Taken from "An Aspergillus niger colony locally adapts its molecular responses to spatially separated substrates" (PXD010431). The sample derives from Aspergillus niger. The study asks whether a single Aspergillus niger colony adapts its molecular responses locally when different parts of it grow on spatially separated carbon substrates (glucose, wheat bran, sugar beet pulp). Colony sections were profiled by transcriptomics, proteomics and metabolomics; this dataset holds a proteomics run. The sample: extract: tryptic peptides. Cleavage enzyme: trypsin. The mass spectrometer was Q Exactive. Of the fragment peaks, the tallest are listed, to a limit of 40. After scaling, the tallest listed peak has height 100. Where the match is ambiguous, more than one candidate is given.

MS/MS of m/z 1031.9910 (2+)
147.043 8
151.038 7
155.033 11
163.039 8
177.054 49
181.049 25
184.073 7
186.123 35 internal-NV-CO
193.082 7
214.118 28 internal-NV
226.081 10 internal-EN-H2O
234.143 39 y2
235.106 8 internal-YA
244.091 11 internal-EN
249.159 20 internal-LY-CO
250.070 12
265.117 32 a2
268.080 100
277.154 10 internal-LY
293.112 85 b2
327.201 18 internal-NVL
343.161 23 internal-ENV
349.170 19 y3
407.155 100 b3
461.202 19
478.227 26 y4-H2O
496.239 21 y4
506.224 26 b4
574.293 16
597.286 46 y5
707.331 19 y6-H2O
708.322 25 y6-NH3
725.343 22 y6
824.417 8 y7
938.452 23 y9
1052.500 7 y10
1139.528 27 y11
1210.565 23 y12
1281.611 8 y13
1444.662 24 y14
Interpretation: YENVLYAASNGGVQTFDSK
Chance of being right: 99%
Calculated monoisotopic mass: 2061.9643 Da; Precursor mass error: +1.5 ppm; Bond coverage: 15 of 18; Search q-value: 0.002; Neutral mass: 2061.967 Da; Peptide ends: one end was not made by the enzyme; Stretches of unproven order: Y1-E2, S18-K19